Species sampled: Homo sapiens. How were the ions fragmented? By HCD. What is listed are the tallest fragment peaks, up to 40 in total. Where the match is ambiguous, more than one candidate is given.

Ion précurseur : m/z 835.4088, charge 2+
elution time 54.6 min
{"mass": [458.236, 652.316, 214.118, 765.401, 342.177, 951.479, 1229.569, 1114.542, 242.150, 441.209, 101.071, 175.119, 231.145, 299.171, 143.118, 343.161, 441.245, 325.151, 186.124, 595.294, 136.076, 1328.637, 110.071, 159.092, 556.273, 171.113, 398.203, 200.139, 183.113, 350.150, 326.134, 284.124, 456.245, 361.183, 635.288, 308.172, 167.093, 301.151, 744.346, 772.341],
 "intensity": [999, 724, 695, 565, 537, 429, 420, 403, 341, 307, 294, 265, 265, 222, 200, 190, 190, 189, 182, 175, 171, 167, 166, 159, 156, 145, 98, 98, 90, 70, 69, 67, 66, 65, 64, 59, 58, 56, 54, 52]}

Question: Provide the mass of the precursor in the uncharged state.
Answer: Multiplying (m/z − 1.00728) by 2 gives a neutral mass of 1668.803 Da.

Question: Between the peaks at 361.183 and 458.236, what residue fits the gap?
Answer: The match is proline (P): gap 97.053, residue mass 97.053.

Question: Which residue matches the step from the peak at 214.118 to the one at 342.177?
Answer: The step is 128.059; glutamine (Q) has residue mass 128.059 and matches it.

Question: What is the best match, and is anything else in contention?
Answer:
* [Carbamyl]-GLQVDYWLGHPGER, near certain

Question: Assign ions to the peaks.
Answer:
175.119: y1
361.183: y3
458.236: y4
595.294: y5
652.316: y6
765.401: y7
951.479: y8
1114.542: y9
1229.569: y10
1328.637: y11
214.118: b2
342.177: b3
441.245: b4
556.273: b5
441.209: y4-NH3
635.288: y6-NH3
325.151: b3-NH3
186.124: a2
143.118: int(LG-CO)
171.113: int(LG)
242.150: int(LQ)
284.124: int(PGE)
308.172: int(LGH)
343.161: int(QVD)
350.150: int(YW)
456.245: int(LQVD)
101.071: imm Q
110.071: imm H
136.076: imm Y
159.092: imm W

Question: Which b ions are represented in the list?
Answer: b2, b3, b4 and b5.

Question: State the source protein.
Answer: Phosphofurin acidic cluster sorting protein 1 (PACS1, Q6VY07), residues 821 to 834.

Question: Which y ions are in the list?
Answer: y1, y3, y4, y5, y6, y7, y8, y9, y10 and y11.